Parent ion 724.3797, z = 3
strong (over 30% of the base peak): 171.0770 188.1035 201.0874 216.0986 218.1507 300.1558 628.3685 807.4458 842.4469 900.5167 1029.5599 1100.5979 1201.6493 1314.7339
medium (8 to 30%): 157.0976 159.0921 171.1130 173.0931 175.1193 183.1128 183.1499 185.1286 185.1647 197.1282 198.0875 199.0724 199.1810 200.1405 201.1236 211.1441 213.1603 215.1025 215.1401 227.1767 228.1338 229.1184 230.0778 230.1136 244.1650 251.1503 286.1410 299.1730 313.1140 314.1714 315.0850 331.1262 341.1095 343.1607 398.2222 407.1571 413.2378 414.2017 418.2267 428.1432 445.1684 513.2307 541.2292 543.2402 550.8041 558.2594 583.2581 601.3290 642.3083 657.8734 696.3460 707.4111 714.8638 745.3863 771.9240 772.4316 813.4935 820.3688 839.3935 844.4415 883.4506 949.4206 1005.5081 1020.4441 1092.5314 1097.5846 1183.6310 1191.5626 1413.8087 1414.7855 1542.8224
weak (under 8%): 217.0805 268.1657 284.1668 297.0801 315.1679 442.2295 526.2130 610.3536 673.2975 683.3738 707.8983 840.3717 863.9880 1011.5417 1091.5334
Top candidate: NTDNLAEVITAESGKPLAEAK (confident, 99%)
PTMs: none
Precursor mass error: +2.5 ppm
Matched intensity: 67%
Bonds covered: 15 of 20
Species: Bombyx mori
Measured neutral mass: 2170.117 Da
Identified fragments: [(1201.6493, "y12"), (628.3685, "y6"), (1100.5979, "y11"), (216.0986, "b2"), (900.5167, "y9"), (1314.7339, "y13"), (188.1035, "a2"), (1029.5599, "y10"), (807.4458, "y16^2+"), (300.1558, "internal AEV"), (218.1507, "y2"), (201.0874, "internal AE"), (601.3290, "y12^2+"), (343.1607, "internal DNL"), (813.4935, "y8"), (657.8734, "y13^2+"), (230.0778, "internal DN"), (199.0724, "b2-NH3"), (331.1262, "b3"), (229.1184, "internal EV"), (707.4111, "y14^2+"), (772.4316, "y15^2+ 13C"), (185.1647, "internal VI-CO"), (228.1338, "internal NL"), (428.1432, "b4-NH3"), (771.9240, "y15^2+"), (173.0931, "internal TA"), (200.1405, "y2-H2O"), (445.1684, "b4"), (1413.8087, "y14"), (198.0875, "b2-H2O"), (558.2594, "b5"), (201.1236, "y2-NH3"), (550.8041, "y11^2+"), (314.1714, "internal LAE"), (185.1286, "internal LA"), (211.1441, "internal PL"), (414.2017, "internal DNLA"), (313.1140, "b3-H2O"), (213.1603, "internal VI"), (1542.8224, "y15"), (418.2267, "y4"), (541.2292, "b5-NH3"), (197.1282, "internal IT-H2O"), (839.3935, "b8-H2O"), (215.1401, "internal IT"), (1183.6310, "y12-H2O"), (299.1730, "internal NLA"), (183.1499, "internal PL-CO"), (863.9880, "y17^2+"), (840.3717, "b8-NH3"), (610.3536, "y6-H2O"), (1011.5417, "y10-H2O")]

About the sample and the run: The sample is from Bombyx mori. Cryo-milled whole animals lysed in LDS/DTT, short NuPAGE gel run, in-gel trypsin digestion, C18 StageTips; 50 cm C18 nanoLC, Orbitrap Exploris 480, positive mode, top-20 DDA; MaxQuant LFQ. Sample details: material: whole animal; time: pupa, day 3 post-pupation; stage: pupa. Proteins were subjected to digestion with trypsin. The measurements used Orbitrap Exploris 480 as the mass spectrometer and HCD for fragmentation.